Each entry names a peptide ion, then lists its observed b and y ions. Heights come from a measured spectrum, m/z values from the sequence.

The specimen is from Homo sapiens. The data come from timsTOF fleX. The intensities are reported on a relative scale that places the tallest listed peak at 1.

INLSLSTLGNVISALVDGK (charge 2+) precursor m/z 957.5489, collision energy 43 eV
204.1343 | 0.66 = y2
228.1343 | 0.52 = b2
319.1612 | 0.54 = y3
341.2183 | 0.57 = b3
418.2296 | 0.45 = y4
428.2504 | 0.43 = b4
531.3137 | 0.08 = y5
541.3344 | 0.71 = b5
602.3508 | 0.44 = y6
628.3665 | 0.21 = b6
689.3828 | 1.00 = y7
729.4141 | 0.58 = b7
802.4669 | 0.18 = y8
842.4982 | 0.28 = b8
901.5353 | 0.46 = y9
1013.5626 | 0.37 = b10
1015.5782 | 0.41 = y10
1072.5997 | 0.45 = y11
1112.6310 | 0.18 = b11
1185.6837 | 0.08 = y12
1225.7151 | 0.15 = b12
1312.7471 | 0.10 = b13
1373.7634 | 0.27 = y14
1486.8475 | 0.33 = y15
1595.9366 | 0.18 = b16

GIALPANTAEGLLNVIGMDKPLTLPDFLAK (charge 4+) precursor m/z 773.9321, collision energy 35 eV
242.1499 | 0.56 = b3
355.2340 | 0.43 = b4
452.2867 | 0.16 = b5
478.3024 | 0.21 = y4
523.3239 | 0.31 = b6
557.8290 | 0.38 = y10 2+
593.3293 | 0.25 = y5
621.8765 | 0.32 = y11 2+
637.3668 | 0.26 = b7
690.3821 | 0.59 = y6
738.4145 | 0.28 = b8
744.9102 | 0.37 = y13 2+
773.4209 | 0.46 = y14 2+
803.4662 | 0.13 = y7
829.9630 | 0.63 = y15 2+
879.4971 | 0.15 = y16 2+
936.5186 | 1.00 = y17 2+
938.4942 | 0.33 = b10
993.0606 | 0.38 = y18 2+
995.5156 | 0.15 = b11
1049.6027 | 0.39 = y19 2+
1078.1134 | 0.56 = y20 2+
1108.5997 | 0.25 = b12
1114.6506 | 0.08 = y10
1142.6346 | 0.28 = y21 2+
1228.6771 | 0.22 = y23 2+
1285.6986 | 0.54 = y24 2+
1335.7267 | 0.14 = b14
1357.7726 | 0.34 = y12
1434.7952 | 0.05 = b15

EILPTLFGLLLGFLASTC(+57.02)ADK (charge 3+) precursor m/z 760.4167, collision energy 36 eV
493.2075 | 0.77 = y4
506.7420 | 0.95 = y9 2+
681.2872 | 0.66 = y6
752.3243 | 1.00 = y7
814.4709 | 0.72 = b7
865.4084 | 0.74 = y8
871.4924 | 0.53 = b8
984.5764 | 0.74 = b9
1012.4768 | 0.59 = y9
1069.4983 | 0.56 = y10
1097.6605 | 0.30 = b10
1182.5824 | 0.70 = y11
1295.6664 | 0.23 = y12
1414.8345 | 0.57 = b13

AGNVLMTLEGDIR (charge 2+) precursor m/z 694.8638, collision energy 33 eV
243.1088 | 0.75 = b3
288.2030 | 1.00 = y2
342.1772 | 0.71 = b4
455.2613 | 0.90 = b5
460.2514 | 0.51 = y4
586.3018 | 0.51 = b6
589.2940 | 0.74 = y5
687.3494 | 0.58 = b7
702.3781 | 0.69 = y6
803.4258 | 0.78 = y7
929.4761 | 0.56 = b9
934.4662 | 0.40 = y8
1047.5503 | 0.70 = y9

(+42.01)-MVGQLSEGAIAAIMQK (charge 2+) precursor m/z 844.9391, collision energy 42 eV
273.1267 | 0.29 = b2
330.1482 | 0.47 = b3
406.2119 | 0.60 = y3
458.2068 | 0.33 = b4
519.2960 | 0.37 = y4
571.2908 | 0.39 = b5
590.3331 | 0.32 = y5
658.3229 | 0.22 = b6
661.3702 | 0.49 = y6
774.4542 | 0.17 = y7
787.3655 | 0.18 = b7
844.3869 | 0.30 = b8
845.4913 | 0.28 = y8
902.5128 | 1.00 = y9
915.4241 | 0.24 = b9
1028.5081 | 0.21 = b10
1031.5554 | 0.48 = y10
1099.5452 | 0.22 = b11
1118.5874 | 0.51 = y11
1231.6715 | 0.24 = y12
1416.7516 | 0.21 = y14

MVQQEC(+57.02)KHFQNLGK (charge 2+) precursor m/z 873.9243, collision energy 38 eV
559.3198 | 1.00 = y5
706.3882 | 0.34 = y6
843.4471 | 0.80 = y7
1041.4604 | 0.44 = b8
1388.6740 | 0.34 = y11

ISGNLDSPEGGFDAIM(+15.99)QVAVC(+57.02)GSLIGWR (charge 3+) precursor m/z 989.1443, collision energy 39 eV
361.1983 | 0.57 = y2
372.1878 | 0.67 = b4
418.2197 | 0.45 = y3
531.3038 | 1.00 = y4
600.2988 | 0.55 = b6
609.3266 | 0.36 = y11 2+
644.3879 | 0.27 = y5
687.3308 | 0.21 = b7
731.4199 | 0.28 = y6
788.4413 | 0.43 = y7
913.4261 | 0.26 = b9
948.4720 | 0.33 = y8
1047.5404 | 0.24 = y9
1118.5775 | 0.28 = y10
1174.5375 | 0.12 = b12
1183.5670 | 0.32 = y22 2+
1289.5645 | 0.28 = b13
1360.6016 | 0.44 = b14

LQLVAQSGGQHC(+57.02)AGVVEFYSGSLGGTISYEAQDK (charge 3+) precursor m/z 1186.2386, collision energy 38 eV
461.2354 | 0.49 = y4
590.2780 | 0.78 = y5
753.3414 | 0.86 = y6
840.3734 | 0.63 = y7
941.4674 | 0.76 = b18 2+
953.4575 | 0.93 = y8
1022.9991 | 0.64 = b19 2+
1066.5151 | 0.61 = b20 2+
1138.5419 | 0.33 = b22 2+
1168.5481 | 0.64 = y11
1252.1053 | 0.90 = b25 2+
1605.8167 | 0.39 = b16
1648.2881 | 1.00 = b32 2+

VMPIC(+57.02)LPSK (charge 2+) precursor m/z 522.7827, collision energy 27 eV
231.1162 | 0.13 = b2
331.1976 | 0.07 = y3
444.2816 | 0.09 = y4
604.3123 | 0.13 = y5
717.3964 | 0.18 = y6
814.4492 | 1.00 = y7
945.4896 | 0.11 = y8

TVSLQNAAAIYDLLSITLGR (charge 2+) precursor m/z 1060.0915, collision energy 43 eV
232.1404 | 1.00 = y2
288.1554 | 0.87 = b3
446.2722 | 0.78 = y4
529.2980 | 0.70 = b5
559.3562 | 0.31 = y5
643.3409 | 0.53 = b6
646.3882 | 0.69 = y6
714.3781 | 0.60 = b7
759.4723 | 0.60 = y7
785.4152 | 0.55 = b8
856.4523 | 0.57 = b9
969.5364 | 0.77 = b10
987.5833 | 0.15 = y9
1150.6466 | 0.28 = y10
1263.7307 | 0.90 = y11
1334.7678 | 0.43 = y12
1405.8049 | 0.45 = y13
1476.8420 | 0.81 = y14
1590.8850 | 0.69 = y15